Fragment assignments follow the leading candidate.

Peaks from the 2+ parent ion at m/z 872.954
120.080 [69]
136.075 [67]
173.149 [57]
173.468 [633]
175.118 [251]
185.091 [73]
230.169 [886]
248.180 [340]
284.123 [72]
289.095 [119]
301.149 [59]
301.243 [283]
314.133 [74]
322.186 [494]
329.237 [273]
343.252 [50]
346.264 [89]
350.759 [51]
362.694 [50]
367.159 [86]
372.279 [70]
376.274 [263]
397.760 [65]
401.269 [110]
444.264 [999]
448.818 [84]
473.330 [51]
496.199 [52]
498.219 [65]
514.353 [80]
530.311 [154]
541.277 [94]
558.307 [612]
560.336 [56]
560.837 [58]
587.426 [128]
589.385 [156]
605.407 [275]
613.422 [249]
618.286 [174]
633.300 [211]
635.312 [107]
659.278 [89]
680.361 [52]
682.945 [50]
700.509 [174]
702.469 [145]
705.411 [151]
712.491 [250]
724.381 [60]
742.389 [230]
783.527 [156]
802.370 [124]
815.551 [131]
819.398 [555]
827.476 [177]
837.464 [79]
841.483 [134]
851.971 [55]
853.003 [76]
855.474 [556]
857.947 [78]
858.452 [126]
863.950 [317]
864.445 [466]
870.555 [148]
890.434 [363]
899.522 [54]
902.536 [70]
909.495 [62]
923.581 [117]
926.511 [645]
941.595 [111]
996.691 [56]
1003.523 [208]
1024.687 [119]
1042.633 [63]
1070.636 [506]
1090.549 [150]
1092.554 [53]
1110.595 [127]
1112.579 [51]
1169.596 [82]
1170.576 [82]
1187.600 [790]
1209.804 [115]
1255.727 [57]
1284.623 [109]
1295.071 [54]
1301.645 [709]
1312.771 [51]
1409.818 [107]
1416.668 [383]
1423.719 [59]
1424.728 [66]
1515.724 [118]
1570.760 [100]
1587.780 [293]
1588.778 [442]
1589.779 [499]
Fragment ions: 120.080 (Imm-F), 175.118 (y1), 185.091 (int PS), 230.169 (tag ion), 301.243 (a1), 314.133 (int PSE), 322.186 (y2), 329.237 (b1), 444.264 (b2), 498.219 (int PSPSE), 530.311 (a3), 541.277 (b3-NH3), 558.307 (b3), 618.286 (y5-NH3), 635.312 (y5), 724.381 (b5-H2O), 742.389 (b5), 802.370 (y7-NH3), 819.398 (y7), 827.476 (a6), 837.464 (b6-H2O), 855.474 (b6), 863.950 (precursor-H2O²⁺), 864.445 (precursor-NH3²⁺), 890.434 (y8), 926.511 (b7), 1003.523 (y9), 1090.549 (y10), 1110.595 (b9), 1169.596 (y11-H2O), 1170.576 (y11-NH3), 1187.600 (y11), 1284.623 (y12-NH3), 1301.645 (y12), 1416.668 (y13), 1423.719 (b12), 1424.728 (b12 iso1)
Peptide: [+229.1629]-VDNPSLAPSPSEFR, 99%
Monoisotopic mass: 1743.8995 Da | Bond coverage: 10 of 13 | Taxon: Chaetomium thermophilum | Neutral mass: 1743.893 Da

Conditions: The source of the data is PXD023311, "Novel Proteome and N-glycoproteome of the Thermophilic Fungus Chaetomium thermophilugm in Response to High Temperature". The sample derives from Thermochaetoides thermophila. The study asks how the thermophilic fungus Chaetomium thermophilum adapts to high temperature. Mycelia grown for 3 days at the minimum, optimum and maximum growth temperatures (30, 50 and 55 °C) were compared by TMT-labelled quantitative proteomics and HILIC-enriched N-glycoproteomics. Experimental condition: strain: CGMCC 3.17990; material: mycelium; medium: CCM medium; time: 3 days growth; temperature: 30, 50 and 55 °C mixed in one TMT set; fraction: 14. Digestion was done with trypsin. Instrument: Q Exactive Plus, HCD.